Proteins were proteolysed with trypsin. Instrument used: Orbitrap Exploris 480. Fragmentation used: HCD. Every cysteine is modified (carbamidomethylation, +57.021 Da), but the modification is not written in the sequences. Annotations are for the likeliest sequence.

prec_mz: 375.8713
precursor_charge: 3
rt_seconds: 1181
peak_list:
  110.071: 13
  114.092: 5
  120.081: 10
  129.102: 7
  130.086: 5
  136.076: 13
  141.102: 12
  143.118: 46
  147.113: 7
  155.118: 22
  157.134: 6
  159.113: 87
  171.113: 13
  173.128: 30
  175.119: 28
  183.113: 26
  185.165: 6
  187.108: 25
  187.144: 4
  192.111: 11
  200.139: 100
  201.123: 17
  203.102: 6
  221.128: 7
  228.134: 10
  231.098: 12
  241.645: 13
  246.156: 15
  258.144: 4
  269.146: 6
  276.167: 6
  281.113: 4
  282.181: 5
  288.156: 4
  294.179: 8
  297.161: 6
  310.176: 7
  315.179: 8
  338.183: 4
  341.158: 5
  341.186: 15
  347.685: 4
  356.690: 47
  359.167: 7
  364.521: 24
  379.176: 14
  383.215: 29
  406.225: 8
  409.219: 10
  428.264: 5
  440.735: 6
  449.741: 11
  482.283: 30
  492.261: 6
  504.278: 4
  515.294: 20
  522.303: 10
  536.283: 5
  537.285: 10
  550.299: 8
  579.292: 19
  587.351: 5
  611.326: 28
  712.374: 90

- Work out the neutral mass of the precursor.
  Subtract 1.00728 from the m/z and multiply the result by 3: 1124.592 Da.

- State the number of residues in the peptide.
  Its length is 10 residues.

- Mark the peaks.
  175.119 → y1 +R
246.156 → y2 +A
383.215 → y3 +H
192.111 → y3²⁺
482.283 → y4 +V
241.645 → y4²⁺
611.326 → y5 +E
712.374 → y6 +T
356.690 → y6²⁺
406.225 → y7²⁺ +V
449.741 → y8²⁺ +S
228.134 → b2 +NI
347.685 → y6-H2O²⁺
200.139 → a2
159.113 → internal SV-CO
173.128 → internal IS-CO
183.113 → internal IS-H2O
187.108 → internal SV
201.123 → internal IS
203.102 → internal TE-CO
231.098 → internal TE
288.156 → internal SVT
110.071 → Imm-H

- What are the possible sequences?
  NISVTEVHAR
Confidence: 99%
Runners-up: n/a

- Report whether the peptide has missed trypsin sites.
  No missed cleavages.

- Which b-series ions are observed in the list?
  b2.